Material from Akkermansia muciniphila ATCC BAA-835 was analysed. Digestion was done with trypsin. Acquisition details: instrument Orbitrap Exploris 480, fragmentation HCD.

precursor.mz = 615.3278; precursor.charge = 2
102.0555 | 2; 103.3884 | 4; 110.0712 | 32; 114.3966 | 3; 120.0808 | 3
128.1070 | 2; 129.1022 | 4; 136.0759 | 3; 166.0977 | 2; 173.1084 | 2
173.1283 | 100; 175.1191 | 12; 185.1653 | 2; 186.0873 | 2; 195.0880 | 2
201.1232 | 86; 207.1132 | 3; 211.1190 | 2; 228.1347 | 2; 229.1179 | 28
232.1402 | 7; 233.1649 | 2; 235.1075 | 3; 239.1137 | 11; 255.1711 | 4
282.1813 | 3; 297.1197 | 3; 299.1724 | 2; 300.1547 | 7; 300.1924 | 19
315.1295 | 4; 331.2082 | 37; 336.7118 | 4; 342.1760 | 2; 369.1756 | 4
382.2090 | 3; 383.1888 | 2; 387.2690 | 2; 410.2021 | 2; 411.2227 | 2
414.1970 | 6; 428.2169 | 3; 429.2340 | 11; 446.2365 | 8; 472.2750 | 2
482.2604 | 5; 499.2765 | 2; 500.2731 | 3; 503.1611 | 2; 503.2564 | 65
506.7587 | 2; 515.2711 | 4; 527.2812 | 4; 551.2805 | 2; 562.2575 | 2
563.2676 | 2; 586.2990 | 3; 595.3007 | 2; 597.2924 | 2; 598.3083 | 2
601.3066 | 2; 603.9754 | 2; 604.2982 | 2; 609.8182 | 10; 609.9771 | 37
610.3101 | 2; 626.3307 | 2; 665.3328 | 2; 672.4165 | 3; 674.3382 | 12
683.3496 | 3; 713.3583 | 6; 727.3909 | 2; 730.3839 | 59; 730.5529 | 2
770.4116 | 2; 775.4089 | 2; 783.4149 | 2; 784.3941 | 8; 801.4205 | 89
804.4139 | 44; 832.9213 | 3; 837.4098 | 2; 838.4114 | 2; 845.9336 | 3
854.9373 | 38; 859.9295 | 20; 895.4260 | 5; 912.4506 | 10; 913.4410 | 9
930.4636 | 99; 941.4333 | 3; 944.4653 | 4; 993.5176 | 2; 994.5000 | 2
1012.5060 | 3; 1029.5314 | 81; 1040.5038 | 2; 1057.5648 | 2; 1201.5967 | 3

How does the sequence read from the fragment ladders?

The neutral mass calculated from the precursor m/z 615.3278 and charge 2+ is 1228.641 Da.

Starting from water plus a proton (19.018), the y series reads from the C-terminus:
y1 175.1191: +156.1013 = R
y2 232.1402: +57.0211 = G
y3 331.2082: +99.0680 = V
y4 446.2365: +115.0283 = D
y5 503.2564: +57.0199 = G
y7 730.3839: +227.1275 = perhaps A + R, or L/I + N, or Q + V (order unknown)
y8 801.4205: +71.0366 = A
y9 930.4636: +129.0431 = E
y10 1029.5314: +99.0678 = V
Subtracting the last y ion from MH+: 200.12 = perhaps L/I + S, or T + V (order unknown)

b series (read from the N-terminus; start 1.007, a proton):
b2 201.1232: +200.1159 = perhaps L/I + S, or T + V (order unknown)
b3 300.1924: +99.0692 = V
b4 429.2340: +129.0416 = E
b5 500.2731: +71.0391 = A
b7 727.3909: +227.1178 = perhaps L/I + N, or Q + V (order unknown)

What the steps support is [gap 200.1159]VEA[gap 227.1178]GDVGR; they leave the rest open.

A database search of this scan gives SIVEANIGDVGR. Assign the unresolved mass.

200.1159 = SI (calculated 200.116)
227.1178 = NI (calculated 227.127)
Total: 1228.641 Da calculated, 1228.641 Da from the precursor.

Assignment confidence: very strong, 99%
Identified fragments: 102.0555 = imm. E, 173.1283 = a(2), 175.1191 = y(1), 186.0873 = internal AN, 201.1232 = b(2), 228.1347 = internal NI, 229.1179 = internal VE, 232.1402 = y(2), 282.1813 = b(3)-H2O, 297.1197 = internal EAN-H2O, 299.1724 = internal ANI, 300.1547 = internal VEA, 300.1924 = b(3), 315.1295 = internal EAN, 331.2082 = y(3), 411.2227 = b(4)-H2O, 414.1970 = internal VEAN, 428.2169 = internal EANI, 429.2340 = b(4), 446.2365 = y(4), 472.2750 = a(5), 482.2604 = b(5)-H2O, 500.2731 = b(5), 503.2564 = y(5), 506.7587 = y(10)-NH3++, 515.2711 = y(10)++, 597.2924 = b(6)-NH3, 713.3583 = y(7)-NH3, 727.3909 = b(7), 730.3839 = y(7), 783.4149 = y(8)-H2O, 784.3941 = y(8)-NH3, 801.4205 = y(8), 912.4506 = y(9)-H2O, 913.4410 = y(9)-NH3, 930.4636 = y(9), 1012.5060 = y(10)-NH3, 1029.5314 = y(10)